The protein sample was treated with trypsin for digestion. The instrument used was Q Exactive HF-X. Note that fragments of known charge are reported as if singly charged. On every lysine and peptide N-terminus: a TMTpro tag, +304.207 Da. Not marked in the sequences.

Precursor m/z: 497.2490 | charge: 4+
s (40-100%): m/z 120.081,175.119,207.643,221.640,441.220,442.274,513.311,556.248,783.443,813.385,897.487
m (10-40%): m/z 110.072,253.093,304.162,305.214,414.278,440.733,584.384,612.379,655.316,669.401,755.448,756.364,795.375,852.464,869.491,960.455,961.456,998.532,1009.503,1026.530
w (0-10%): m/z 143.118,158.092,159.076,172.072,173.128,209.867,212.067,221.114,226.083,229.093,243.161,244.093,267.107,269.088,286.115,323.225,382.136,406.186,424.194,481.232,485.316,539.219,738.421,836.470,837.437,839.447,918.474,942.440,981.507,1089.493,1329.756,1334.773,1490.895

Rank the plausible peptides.
HAVGNNEFGTVDHER
Probability: 99%
Other contenders: none

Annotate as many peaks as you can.
* 110.072 = imm(H)
* 120.081 = imm(F)
* 158.092 = y1-NH3
* 159.076 = GT internal
* 172.072 = GN internal
* 175.119 = y1
* 221.114 = y3(2+)
* 221.640 = b1(2+)
* 226.083 = NE-H2O internal
* 229.093 = NN internal
* 244.093 = NE internal
* 253.093 = DH internal
* 267.107 = HE internal
* 286.115 = GNN internal
* 304.162 = y2
* 305.214 = cleaved tag
* 382.136 = DHE internal
* 414.278 = a1
* 424.194 = y3-NH3
* 440.733 = b6-NH3(2+)
* 441.220 = y3
* 442.274 = b1
* 485.316 = a2
* 513.311 = b2
* 539.219 = y4-NH3
* 556.248 = y4
* 584.384 = a3
* 612.379 = b3
* 655.316 = y5
* 669.401 = b4
* 755.448 = a5
* 756.364 = y6
* 783.443 = b5
* 795.375 = y7-H2O
* 813.385 = y7
* 869.491 = a6
* 897.487 = b6
* 942.440 = y8-H2O
* 960.455 = y8
* 998.532 = a7
* 1009.503 = b7-NH3
* 1026.530 = b7
* 1089.493 = y9

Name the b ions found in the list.
b1, b2, b3, b4, b5, b6 and b7.

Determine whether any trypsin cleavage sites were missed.
No, none.

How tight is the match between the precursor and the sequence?
The calculated m/z is 497.2492, so the error is -0.4 ppm.

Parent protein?
[Pyruvate dehydrogenase [acetyl-transferring]]-phosphatase 1, mitochondrial (PDP1, Q9P0J1), residues 485 to 499.